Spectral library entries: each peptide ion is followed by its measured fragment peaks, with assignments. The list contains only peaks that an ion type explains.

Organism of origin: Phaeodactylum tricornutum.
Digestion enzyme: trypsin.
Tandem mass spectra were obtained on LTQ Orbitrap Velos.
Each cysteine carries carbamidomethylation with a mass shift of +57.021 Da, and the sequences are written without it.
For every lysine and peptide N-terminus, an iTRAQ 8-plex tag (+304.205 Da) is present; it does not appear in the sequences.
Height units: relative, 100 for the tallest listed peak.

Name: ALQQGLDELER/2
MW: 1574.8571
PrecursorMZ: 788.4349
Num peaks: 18
112.087 9 R-NH3 immonium
158.092 12 y1-NH3
175.119 77 y1
245.077 11 int. DE
304.161 9 y2
348.251 11 a1
376.246 100 b1
417.245 23 y3
461.336 11 a2
489.330 28 b2
546.288 65 y4
617.389 13 b3
831.423 22 y7
942.455 13 y8-NH3
959.482 12 y8
1070.521 12 y9-NH3
1087.542 18 y9
1200.622 31 y10
Reliability: very strong, 99%

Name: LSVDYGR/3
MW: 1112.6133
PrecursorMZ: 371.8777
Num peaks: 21
136.076 12 Y immonium
158.092 11 y1-NH3
159.113 42 int. SV-CO
175.119 18 y1
187.108 9 int. SV
215.114 12 y2-NH3
232.140 16 y2
251.103 12 int. DY-CO
279.098 4 int. DY
302.135 4 int. SVD
378.176 7 y3-NH3
390.299 7 a1
395.203 80 y3
418.293 42 b1
477.331 5 a2
487.316 34 b2-H2O
493.202 5 y4-NH3
505.326 25 b2
510.230 100 y4
609.299 17 y5
696.331 31 y6
Reliability: very strong, 99%